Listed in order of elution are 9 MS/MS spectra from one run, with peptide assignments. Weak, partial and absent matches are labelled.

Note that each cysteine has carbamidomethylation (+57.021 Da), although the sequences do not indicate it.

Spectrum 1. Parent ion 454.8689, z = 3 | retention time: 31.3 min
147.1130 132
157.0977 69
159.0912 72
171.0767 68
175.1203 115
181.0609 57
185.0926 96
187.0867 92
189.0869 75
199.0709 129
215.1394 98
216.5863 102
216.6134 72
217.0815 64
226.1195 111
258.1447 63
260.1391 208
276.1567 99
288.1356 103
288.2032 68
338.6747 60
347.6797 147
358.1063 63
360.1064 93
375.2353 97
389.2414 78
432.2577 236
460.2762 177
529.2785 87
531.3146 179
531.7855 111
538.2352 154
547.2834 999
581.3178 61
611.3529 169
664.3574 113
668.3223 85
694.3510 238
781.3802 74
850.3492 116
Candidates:
  TWPQYCQHDK (confidence 0.90)
PTMs: only the fixed ones | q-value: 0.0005 | Order taken from the database: T1-W2, P3-Q4, Y5-D9
Annotation: 260.1391 a2+ | 538.2352 y8++ | 147.1130 y1+ | 850.3492 y6+ | 288.1356 b2+ | 159.0912 imm W
Probable second peptide in the scan: ESFDGSIR/2 at m/z 455.72, with 175.1203 y1+ | 217.0815 b2+ | 288.2032 y2+ | 375.2353 y3+ | 432.2577 y4+ | 547.2834 y5+ | 694.3510 y6+ | 781.3802 y7+

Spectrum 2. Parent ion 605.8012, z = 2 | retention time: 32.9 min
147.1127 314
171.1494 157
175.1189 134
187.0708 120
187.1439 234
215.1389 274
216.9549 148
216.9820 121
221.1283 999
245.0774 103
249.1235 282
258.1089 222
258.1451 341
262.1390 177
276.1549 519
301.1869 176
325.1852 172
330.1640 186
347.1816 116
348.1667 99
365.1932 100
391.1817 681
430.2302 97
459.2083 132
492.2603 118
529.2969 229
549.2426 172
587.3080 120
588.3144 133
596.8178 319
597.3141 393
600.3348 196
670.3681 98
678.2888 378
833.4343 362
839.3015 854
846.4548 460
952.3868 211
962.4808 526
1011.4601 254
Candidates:
  TFEGSQVESVK (confidence 0.90)
PTMs: none | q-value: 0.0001 | Order taken from the database: T1-F2, G4-V10
Annotation: 221.1283 a2+ | 962.4808 y9+ | 833.4343 y8+ | 147.1127 y1+ | 249.1235 b2+

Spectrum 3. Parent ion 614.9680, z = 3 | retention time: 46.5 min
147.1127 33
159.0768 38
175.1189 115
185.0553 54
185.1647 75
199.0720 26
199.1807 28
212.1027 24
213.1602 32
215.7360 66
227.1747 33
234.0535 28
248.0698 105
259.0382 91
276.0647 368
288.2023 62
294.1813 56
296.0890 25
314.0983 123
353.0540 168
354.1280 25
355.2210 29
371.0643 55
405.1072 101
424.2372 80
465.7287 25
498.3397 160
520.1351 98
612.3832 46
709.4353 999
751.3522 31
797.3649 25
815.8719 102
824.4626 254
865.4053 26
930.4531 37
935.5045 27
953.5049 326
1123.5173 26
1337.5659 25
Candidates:
  LVEVDSSRQQEYDFK (confidence 0.90)
PTMs: none | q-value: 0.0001 | Order taken from the database: V4-D13
Annotation: 815.8719 y13++ | 185.1647 a2+ | 294.1813 y2+ | 147.1127 y1+ | 213.1602 b2+ | 751.3522 y12++ | 865.4053 y14++
Probable second peptide in the scan: DCEDPNPLIR/2 at m/z 614.78, with 175.1189 y1+ | 276.0647 b2+ | 288.2023 y2+ | 405.1072 b3+ | 498.3397 y4+ | 520.1351 b4+ | 612.3832 y5+ | 709.4353 y6+ | 824.4626 y7+ | 953.5049 y8+

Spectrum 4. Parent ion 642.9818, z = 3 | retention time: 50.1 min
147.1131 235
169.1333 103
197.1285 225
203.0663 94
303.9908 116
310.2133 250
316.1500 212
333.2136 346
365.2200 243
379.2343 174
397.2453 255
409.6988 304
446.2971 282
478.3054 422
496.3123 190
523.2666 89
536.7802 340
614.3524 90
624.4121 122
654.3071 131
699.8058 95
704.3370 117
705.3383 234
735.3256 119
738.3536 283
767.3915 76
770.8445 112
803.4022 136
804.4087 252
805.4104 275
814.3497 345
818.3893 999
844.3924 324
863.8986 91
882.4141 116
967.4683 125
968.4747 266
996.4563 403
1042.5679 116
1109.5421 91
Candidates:
  SQVHAMIDNIPNETETK (confidence 0.99)
PTMs: none | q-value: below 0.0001 | Order taken from the database: S1-H4, P11-T16
Annotation: 818.3893 y7+ | 996.4563 b9+ | 409.6988 y7++ | 738.3536 y13++ | 147.1131 y1+ | 654.3071 b6+ | 882.4141 b8+ | 1109.5421 b10+ | 523.2666 b5+ | 767.3915 b7+

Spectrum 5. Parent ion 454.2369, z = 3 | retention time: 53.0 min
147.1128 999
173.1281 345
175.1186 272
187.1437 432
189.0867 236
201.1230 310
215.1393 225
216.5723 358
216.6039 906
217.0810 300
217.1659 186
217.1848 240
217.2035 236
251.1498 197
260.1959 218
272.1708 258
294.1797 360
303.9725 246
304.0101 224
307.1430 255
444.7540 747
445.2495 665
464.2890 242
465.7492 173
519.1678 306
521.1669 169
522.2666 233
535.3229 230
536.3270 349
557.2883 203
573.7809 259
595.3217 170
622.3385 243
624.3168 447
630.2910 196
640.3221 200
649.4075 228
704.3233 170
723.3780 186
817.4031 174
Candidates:
  LTSELIM(+15.99)HICK (confidence 0.99)
PTMs: oxidation on M7 | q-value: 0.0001 | Order taken from the database: S3-E4, H8-I9
Annotation: 147.1128 y1+ | 624.3168 y10++ | 187.1437 a2+ | 573.7809 y9++ | 307.1430 y2+ | 215.1393 b2+ | 557.2883 y4+ | 640.3221 y5-CH4SO+ | 817.4031 y6+ | 465.7492 y7++ | 704.3233 y5+

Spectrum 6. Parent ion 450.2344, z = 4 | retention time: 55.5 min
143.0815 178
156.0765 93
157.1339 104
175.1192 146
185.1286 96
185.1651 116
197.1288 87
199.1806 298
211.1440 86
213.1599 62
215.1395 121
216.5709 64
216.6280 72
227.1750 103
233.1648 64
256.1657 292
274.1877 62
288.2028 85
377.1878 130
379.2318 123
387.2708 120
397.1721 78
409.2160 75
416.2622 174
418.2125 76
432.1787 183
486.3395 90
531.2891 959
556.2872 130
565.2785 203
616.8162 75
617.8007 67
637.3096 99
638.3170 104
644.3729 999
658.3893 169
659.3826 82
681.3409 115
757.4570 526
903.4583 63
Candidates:
  THGLFLPEDENLREK (confidence 0.90)
PTMs: none | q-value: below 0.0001 | Order taken from the database: T1-L4, P7-E8, D9-E10, N11-L12, R13-K15
Annotation: 565.2785 y9++ | 377.1878 y9+++ | 556.2872 b5+ | 659.3826 y5+ | 409.2160 b4+ | 216.6280 y3++ | 903.4583 y7+
Probable second peptide in the scan: AALLDQIR/2 at m/z 450.27, with 143.0815 b2+ | 175.1192 y1+ | 256.1657 b3+ | 288.2028 y2+ | 416.2622 y3+ | 531.2891 y4+ | 644.3729 y5+ | 757.4570 y6+

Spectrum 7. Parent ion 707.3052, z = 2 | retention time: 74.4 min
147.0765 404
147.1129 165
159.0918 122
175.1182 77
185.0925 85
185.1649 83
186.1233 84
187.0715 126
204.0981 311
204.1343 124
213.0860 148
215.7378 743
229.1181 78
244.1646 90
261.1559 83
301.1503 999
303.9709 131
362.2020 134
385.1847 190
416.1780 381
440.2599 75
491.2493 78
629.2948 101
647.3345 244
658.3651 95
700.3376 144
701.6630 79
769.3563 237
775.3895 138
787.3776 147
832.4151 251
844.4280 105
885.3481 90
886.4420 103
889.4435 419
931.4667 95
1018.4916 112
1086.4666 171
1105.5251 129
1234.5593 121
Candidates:
  MFGSSM(+15.99)DLIDPGQ (confidence 0.70)
  M(+15.99)FGSSMDLIDPGQ (confidence 0.20)
Positional isomers that this scan does not fully resolve.
Annotation for the leading candidate: 301.1503 y3+ | 147.0765 y1+ | 416.1780 y4+ | 204.0981 y2+ | 187.0715 y2-NH3+ | 885.3481 b8+
Probable second peptide in the scan: HTFSGVASVESSSGEAFHVGK/3 at m/z 707.34, with 147.1129 y1+ | 204.1343 y2+ | 440.2599 y4+ | 658.3651 y6+ | 700.3376 b7+ | 787.3776 b8+ | 844.4280 y8+ | 886.4420 b9+ | 931.4667 y9+ | 1018.4916 y10+ | 1105.5251 y11+

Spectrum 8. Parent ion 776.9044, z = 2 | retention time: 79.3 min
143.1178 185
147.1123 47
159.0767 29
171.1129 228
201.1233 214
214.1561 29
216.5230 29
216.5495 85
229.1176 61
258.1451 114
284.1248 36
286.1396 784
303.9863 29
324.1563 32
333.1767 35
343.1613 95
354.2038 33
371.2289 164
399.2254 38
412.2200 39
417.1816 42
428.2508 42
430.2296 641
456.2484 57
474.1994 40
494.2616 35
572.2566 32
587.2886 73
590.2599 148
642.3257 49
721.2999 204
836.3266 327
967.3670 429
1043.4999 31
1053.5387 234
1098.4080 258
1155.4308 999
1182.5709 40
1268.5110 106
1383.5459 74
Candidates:
  SAVLEPNTVSFNFK (confidence 0.90)
PTMs: none | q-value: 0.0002 | Order taken from the database: S1-A2, P6-V9, S10-F13
Annotation: 1053.5387 y9+ | 371.2289 b4+ | 258.1451 b3+ | 642.3257 y5+ | 147.1123 y1+ | 1182.5709 y10+ | 159.0767 b2+
Probable second peptide in the scan: GLDIGMMDMCPGEK/2 at m/z 777.33, with 171.1129 b2+ | 286.1396 b3+ | 333.1767 y3+ | 399.2254 b4+ | 430.2296 y4+ | 456.2484 b5+ | 587.2886 b6+ | 590.2599 y5+ | 721.2999 y6+ | 836.3266 y7+ | 967.3670 y8+ | 1098.4080 y9+ | 1155.4308 y10+ | 1268.5110 y11+ | 1383.5459 y12+

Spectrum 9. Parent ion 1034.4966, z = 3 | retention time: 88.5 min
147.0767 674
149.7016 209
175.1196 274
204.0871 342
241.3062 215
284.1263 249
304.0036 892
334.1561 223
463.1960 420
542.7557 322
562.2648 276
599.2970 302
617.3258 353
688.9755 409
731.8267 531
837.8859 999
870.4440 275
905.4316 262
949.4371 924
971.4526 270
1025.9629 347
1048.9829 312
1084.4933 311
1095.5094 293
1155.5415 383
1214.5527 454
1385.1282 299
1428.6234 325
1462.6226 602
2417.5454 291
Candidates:
  DQSSHYGPVLLISELPEDGCTEEEIRK (confidence 0.60)
Annotation: 731.8267 y12++ | 1214.5527 b22++ | 542.7557 b10++ | 1084.4933 b10+ | 599.2970 b11++

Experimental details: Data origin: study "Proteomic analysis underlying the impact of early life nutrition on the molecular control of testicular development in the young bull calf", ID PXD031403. The sample was sourced from Bos taurus. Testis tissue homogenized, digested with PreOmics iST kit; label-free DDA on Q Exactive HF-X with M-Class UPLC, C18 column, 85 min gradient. Experimental condition: material: testes parenchyma. Proteolytic enzyme: trypsin. Fragmentation: HCD.